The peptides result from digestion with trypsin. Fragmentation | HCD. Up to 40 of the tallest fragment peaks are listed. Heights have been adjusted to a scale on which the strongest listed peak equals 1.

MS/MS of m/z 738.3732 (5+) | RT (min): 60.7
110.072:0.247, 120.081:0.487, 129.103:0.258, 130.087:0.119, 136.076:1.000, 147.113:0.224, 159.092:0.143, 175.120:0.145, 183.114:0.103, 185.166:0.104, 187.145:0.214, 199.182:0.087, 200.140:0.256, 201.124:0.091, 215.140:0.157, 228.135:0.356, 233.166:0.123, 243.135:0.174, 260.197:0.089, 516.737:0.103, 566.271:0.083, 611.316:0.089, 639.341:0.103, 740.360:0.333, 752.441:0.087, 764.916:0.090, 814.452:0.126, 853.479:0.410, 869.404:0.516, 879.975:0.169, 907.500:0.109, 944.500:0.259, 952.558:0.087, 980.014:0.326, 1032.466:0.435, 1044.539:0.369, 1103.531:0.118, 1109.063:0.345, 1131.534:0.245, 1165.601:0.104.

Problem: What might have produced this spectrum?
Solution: ERIPDEEYVLNLEEAEMVRPGEHVTILTYSR (0.99)

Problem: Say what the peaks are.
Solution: [(136.076, "imm. Y"), (869.404, "b7"), (1032.466, "b8"), (853.479, "y7"), (1044.539, "y18^2+"), (228.135, "int LN"), (1109.063, "y19^2+"), (740.360, "b6"), (980.014, "y17^2+"), (944.500, "y16^2+"), (200.140, "int LN-28"), (110.072, "imm. H"), (1131.534, "b9"), (187.145, "int TI-28"), (243.135, "int LE"), (879.975, "y15^2+"), (215.140, "int TI"), (175.120, "y1"), (814.452, "y14^2+"), (1165.601, "y20^2+"), (516.737, "b8^2+"), (639.341, "y5"), (183.114, "int VT-18"), (201.124, "int VT"), (764.916, "y13^2+"), (611.316, "b5"), (752.441, "y6"), (952.558, "y8"), (566.271, "b9^2+")]

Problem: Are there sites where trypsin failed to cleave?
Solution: 1, namely after R2.